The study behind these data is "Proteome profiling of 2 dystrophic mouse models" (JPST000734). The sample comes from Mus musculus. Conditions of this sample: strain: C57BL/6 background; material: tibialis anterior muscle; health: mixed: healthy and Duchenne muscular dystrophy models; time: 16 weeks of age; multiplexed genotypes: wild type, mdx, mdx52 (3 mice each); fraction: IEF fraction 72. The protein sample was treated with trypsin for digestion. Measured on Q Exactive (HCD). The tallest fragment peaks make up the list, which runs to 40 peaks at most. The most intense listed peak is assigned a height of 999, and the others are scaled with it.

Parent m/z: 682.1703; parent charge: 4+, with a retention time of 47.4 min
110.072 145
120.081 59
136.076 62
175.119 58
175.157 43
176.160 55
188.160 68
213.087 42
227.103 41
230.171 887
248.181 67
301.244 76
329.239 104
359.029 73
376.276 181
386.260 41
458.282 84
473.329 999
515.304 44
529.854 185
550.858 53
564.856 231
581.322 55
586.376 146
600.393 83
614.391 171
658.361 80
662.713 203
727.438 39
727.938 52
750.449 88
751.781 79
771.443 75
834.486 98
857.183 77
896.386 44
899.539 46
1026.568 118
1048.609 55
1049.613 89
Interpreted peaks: 376.276 y1 +K[TMT6plex] | 473.329 y2 +P | 529.854 y5^2 +IK[TMT6plex]D | 329.239 b1 +[TMT6plex]-V | 458.282 b2 +E | 515.304 b3 +G | 658.361 b4 +E[Methyl] | 771.443 b5 +I | 564.856 b6^2 +K[TMT6plex] | 614.391 b7^2 +V | 727.438 b9^2 +PE | 834.486 b11^2 +VD | 751.781 b14^3 +IK[TMT6plex]D | 301.244 a1 | 213.087 int. DP | 227.103 int. PE | 586.376 int. DIK[TMT6plex] | 230.171 intact tag | 727.938 b9^2+i
ID: [TMT6plex]-VEGE[Methyl]IK[TMT6plex]VPEVDIK[TMT6plex]DPK[TMT6plex] 90%
Modifications: a TMT 6/10/11-plex tag on the N-terminus, methylation on E4, a TMT 6/10/11-plex tag on K6, a TMT 6/10/11-plex tag on K13 and a TMT 6/10/11-plex tag on K16
Bond coverage: 11 of 15
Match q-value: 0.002
Organism: Mus musculus
Precursor neutral mass: 2724.652 Da